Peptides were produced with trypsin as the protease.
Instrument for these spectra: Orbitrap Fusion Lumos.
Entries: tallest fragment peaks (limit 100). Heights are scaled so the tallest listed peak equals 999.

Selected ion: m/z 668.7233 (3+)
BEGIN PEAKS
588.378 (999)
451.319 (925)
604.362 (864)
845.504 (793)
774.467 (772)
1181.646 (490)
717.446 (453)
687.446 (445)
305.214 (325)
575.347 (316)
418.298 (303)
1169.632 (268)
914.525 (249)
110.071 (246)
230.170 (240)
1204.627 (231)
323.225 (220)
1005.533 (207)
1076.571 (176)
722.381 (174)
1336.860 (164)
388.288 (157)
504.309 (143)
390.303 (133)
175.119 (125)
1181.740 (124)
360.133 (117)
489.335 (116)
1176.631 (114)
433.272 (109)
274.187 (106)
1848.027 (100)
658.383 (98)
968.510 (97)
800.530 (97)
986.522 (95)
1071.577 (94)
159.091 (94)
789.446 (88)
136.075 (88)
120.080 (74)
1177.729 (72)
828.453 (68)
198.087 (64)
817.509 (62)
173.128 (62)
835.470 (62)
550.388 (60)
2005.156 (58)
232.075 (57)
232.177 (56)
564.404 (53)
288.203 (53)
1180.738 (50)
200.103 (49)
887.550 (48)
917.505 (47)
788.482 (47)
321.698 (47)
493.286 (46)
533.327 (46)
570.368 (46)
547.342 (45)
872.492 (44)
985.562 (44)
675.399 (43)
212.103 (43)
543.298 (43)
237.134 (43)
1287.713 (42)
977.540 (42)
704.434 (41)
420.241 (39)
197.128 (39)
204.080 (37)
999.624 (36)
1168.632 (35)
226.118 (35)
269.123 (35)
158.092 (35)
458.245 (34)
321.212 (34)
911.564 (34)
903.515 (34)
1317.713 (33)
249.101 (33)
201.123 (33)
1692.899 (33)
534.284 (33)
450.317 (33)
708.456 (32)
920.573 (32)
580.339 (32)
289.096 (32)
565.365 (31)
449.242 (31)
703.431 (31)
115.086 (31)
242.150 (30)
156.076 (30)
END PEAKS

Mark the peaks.
451.319: y1+ +K(tmtpro)
588.378: y2+ +H
687.446: y3+ +V
800.530: y4+ +I
999.624: y6+ +AQ
1287.713: y9+ +GAC(cam)
418.298: b1+ +(tmtpro)-L
489.335: b2+ +A
604.362: b3+ +D
717.446: b4+ +I
774.467: b5+ +G
845.504: b6+ +A
1005.533: b7+ +C(cam)
1076.571: b8+ +A
1204.627: b9+ +Q
1317.713: b10+ +I
570.368: y2-H2O+
911.564: y5-NH3+
390.303: a1+
817.509: a6+
977.540: a7+
1176.631: a9+
200.103: int(AQ)
204.080: int(AC(cam)-CO)
232.075: int(AC(cam))
237.134: int(VH)
242.150: int(QI)
289.096: int(GAC(cam))
360.133: int(C(cam)AQ)
110.071: H immonium
305.214: tag ion

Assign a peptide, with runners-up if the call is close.
(tmtpro)-LADIGAC(cam)AQIVHK(tmtpro), probability 0.99

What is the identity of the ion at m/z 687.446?
Assignment for m/z 687.446: y3+, i.e. the last 3 residues (VHK), charge 1+.

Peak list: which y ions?
y1, y2, y3, y4, y6 and y9.